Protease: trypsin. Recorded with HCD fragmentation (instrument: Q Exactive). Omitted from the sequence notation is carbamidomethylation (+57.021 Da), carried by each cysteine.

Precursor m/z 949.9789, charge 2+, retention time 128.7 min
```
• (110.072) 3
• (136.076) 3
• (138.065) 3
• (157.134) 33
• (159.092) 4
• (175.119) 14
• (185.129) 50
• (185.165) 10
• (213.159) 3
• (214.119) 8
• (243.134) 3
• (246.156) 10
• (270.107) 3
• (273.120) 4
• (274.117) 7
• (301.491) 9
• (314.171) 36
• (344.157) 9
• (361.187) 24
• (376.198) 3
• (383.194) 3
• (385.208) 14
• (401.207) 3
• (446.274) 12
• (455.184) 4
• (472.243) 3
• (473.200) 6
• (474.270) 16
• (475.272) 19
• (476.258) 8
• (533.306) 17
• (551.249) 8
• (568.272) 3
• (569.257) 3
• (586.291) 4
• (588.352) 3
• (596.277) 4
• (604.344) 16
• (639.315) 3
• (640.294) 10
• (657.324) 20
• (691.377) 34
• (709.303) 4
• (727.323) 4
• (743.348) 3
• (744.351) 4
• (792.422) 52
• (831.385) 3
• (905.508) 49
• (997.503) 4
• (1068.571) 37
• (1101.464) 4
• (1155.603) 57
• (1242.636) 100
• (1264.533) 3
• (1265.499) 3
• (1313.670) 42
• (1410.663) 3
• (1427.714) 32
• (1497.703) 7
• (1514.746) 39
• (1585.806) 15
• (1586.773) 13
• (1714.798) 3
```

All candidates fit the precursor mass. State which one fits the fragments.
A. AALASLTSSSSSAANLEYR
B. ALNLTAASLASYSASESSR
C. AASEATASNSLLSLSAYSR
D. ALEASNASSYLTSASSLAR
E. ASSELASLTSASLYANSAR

Option D, ALEASNASSYLTSASSLAR. b and y ions that find a matching peak: 2 for A, 4 for B, 1 for C, 21 for D and 2 for E.

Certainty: almost certain, 99%
What each peak is:
m/z 175.119: y1+
m/z 246.156: y2+
m/z 446.274: y4+
m/z 533.306: y5+
m/z 604.344: y6+
m/z 691.377: y7+
m/z 792.422: y8+
m/z 905.508: y9+
m/z 1068.571: y10+
m/z 1155.603: y11+
m/z 1242.636: y12+
m/z 1313.670: y13+
m/z 1427.714: y14+
m/z 1514.746: y15+
m/z 185.129: b2+
m/z 314.171: b3+
m/z 385.208: b4+
m/z 472.243: b5+
m/z 657.324: b7+
m/z 744.351: b8+
m/z 831.385: b9+
m/z 568.272: b6-H2O+
m/z 569.257: b6-NH3+
m/z 639.315: b7-H2O+
m/z 640.294: b7-NH3+
m/z 727.323: b8-NH3+
m/z 157.134: a2+
m/z 243.134: int LE
m/z 273.120: int ASN
m/z 344.157: int ASNA
m/z 401.207: int LEAS
m/z 136.076: imm(Y)